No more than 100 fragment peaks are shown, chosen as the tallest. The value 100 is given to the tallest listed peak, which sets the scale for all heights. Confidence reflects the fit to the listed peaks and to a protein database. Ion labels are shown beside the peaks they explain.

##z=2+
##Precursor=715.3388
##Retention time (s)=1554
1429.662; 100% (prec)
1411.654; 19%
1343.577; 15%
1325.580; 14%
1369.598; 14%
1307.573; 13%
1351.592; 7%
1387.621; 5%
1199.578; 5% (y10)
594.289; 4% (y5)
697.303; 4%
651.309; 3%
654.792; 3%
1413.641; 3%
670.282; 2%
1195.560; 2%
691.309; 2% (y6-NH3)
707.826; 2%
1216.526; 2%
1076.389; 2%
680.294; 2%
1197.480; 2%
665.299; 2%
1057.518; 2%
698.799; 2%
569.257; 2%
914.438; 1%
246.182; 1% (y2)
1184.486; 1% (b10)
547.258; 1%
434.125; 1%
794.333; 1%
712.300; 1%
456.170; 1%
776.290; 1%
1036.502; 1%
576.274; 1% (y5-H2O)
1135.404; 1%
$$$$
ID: ETQDLLNSC[Carbamidomethyl]TVK with a sodium ion in place of a proton (+21.982 Da) (unlocalised) (40%)
Precursor neutral mass: 1428.663 Da

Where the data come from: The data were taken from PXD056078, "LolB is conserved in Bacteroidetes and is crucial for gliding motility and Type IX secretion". Derived from Flavobacterium johnsoniae. Proteins were digested with trypsin. Run on timsTOF Pro.